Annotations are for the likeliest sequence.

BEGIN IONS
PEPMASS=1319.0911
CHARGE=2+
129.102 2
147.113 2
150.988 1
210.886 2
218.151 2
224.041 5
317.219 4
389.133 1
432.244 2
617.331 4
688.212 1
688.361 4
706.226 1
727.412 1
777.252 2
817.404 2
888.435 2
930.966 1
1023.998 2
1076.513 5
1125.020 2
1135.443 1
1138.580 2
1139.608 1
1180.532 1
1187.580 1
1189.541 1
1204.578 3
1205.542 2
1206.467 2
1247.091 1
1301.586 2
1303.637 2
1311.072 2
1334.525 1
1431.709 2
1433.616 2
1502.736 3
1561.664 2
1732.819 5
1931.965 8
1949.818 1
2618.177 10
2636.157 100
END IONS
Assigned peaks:
y1 +K 147.11
y2 +A 218.15
y3 +V 317.22
y4 +D 432.24
y6 +GQ 617.33
y7 +A 688.36
y8 +E 817.40
y9 +A 888.44
y11 +ST 1076.51
y12 +Q 1204.58
y13 +V 1303.64
y14 +Q 1431.71
y15 +A 1502.74
y17 +TE 1732.82
y18^2+ +K 930.97
y19 +A 1931.97
y20^2+ +D 1024.00
y22^2+ +SD 1125.02
y23^2+ +E 1189.54
b4 389.13
b7 +SDD 706.23
b8 +A 777.25
b11 +KTE 1135.44
b12 +A 1206.47
b13 +Q 1334.53
b14 +V 1433.62
b15 +Q 1561.66
b19 1949.82
y1-18 129.10
y23-18^2+ 1180.53
b7-18 688.21
Peptide candidates:
1. GSDESDDAKTEAQVQSTAEAGQDVAK (prob. 99%)
Molecular formula: C104H169N31O49
Calculated mass: 2636.1685 Da
Precursor error: -0.3 ppm
Matched intensity: 36%
Bonds covered: 19 of 25
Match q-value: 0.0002
From protein: Dihydrolipoyllysine-residue acetyltransferase component of pyruvate dehydrogenase complex (pdhC, P21883)
Protein positions: 88-113
Species: Bacillus subtilis
Neutral mass: 2636.168 Da

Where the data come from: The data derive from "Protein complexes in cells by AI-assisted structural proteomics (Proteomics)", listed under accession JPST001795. The sample was taken from Bacillus subtilis subsp. subtilis str. 168. Digestion: trypsin. For these measurements the instrument was Q Exactive.